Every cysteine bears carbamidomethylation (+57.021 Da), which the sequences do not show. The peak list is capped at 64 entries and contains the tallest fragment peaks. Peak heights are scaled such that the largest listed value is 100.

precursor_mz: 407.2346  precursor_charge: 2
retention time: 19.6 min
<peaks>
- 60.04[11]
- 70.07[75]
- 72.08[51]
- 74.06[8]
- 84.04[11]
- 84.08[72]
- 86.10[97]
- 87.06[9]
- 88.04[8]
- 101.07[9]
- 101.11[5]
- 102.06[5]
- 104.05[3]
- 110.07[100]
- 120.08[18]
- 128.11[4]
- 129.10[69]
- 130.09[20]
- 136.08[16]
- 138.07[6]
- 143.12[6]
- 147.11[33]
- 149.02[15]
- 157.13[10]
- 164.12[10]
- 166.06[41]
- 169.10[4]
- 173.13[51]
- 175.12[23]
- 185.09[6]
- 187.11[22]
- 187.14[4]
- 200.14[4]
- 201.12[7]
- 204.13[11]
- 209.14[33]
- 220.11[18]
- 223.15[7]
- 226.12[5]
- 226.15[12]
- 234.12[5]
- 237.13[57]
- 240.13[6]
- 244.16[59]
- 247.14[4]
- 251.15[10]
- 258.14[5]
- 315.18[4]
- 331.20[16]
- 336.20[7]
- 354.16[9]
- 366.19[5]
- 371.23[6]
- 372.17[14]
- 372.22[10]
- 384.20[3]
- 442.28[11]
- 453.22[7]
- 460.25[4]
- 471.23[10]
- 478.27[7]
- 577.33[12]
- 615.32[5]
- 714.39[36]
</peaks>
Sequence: VHVFSPK
Estimated probability: 0.99
Mods: none
Molecular formula: C39H60N10O9
Calculated monoisotopic mass: 812.4545 Da
Error: +0.2 ppm
Precursor neutral mass: 812.455 Da
Order taken from the database: none
Annotation:
110.07,immonium H
70.07,immonium P
84.08,immonium K-NH3
129.10,y1-H2O
244.16,y2
237.13,b2
72.08,immonium V
714.39,y6
147.11,y1
209.14,a2
130.09,y1-NH3
120.08,immonium F
331.20,y3
226.15,y2-H2O
577.33,y5
60.04,immonium S
471.23,int(HVFS)
336.20,b3
478.27,y4
185.09,int(SP)
101.11,immonium K
460.25,y4-H2O
247.14,int(VF)
384.20,int(HVF)

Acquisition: Sample from Schistosoma mansoni. Sample conditions: material: male posterior third (back end); time: adult, 45 days after mouse infection; sex: male. Proteins were cut into peptides with trypsin.